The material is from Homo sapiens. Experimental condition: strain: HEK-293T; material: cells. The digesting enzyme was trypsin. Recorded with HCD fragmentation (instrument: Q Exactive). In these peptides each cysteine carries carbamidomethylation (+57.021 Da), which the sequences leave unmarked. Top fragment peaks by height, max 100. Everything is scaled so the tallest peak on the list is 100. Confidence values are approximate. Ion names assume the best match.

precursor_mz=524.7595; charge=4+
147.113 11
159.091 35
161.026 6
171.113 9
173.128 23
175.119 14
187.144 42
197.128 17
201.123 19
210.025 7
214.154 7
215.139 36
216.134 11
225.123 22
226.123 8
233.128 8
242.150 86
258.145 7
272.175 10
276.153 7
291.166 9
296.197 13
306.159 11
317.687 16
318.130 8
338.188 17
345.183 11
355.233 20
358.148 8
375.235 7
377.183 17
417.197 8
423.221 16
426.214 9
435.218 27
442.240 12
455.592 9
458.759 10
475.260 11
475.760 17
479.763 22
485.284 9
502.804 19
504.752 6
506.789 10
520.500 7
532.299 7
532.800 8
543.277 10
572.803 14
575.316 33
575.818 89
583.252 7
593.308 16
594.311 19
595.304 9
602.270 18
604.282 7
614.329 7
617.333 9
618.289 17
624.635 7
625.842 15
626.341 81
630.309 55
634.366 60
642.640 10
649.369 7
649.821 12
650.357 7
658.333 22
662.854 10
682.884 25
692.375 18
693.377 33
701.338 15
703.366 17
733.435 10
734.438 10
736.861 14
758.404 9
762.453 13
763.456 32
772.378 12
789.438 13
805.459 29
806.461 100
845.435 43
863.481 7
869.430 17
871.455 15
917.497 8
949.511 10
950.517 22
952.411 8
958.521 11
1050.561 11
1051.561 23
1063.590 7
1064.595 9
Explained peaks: [(147.113, "y1+"), (276.153, "y2+"), (630.309, "y5+"), (758.404, "y6+"), (845.435, "y7+"), (423.221, "y7++"), (958.521, "y8+"), (479.763, "y8++"), (572.803, "y9++"), (658.333, "y11++"), (642.640, "y16+++"), (171.113, "b2+"), (618.289, "b6+"), (952.411, "b9+"), (258.145, "y2-H2O+"), (649.821, "y11-NH3++"), (520.500, "precursor-NH3++++"), (159.091, "imm. W")]
Peptide call: GLKDM(+15.99)GYGNWISKPQEEK - very strong
Modifications: oxidation on M5; Molecular formula: C92H142N24O30S; Matched intensity: 17%; Bond coverage: 10 of 17; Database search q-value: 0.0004; Source protein: Double-stranded RNA-specific adenosine deaminase (ADAR, P55265); Protein positions: 1202-1219; Organism: Homo sapiens; Precursor neutral mass: 2095.009 Da
Likely co-fragmented peptide: VGGRWFPAVCAHSK (3+, m/z 524.60): y4+ 442.240, y5+ 602.270, y6+ 701.338, b6+ 703.366, y7+ 772.378, y8+ 869.430, b8+ 871.455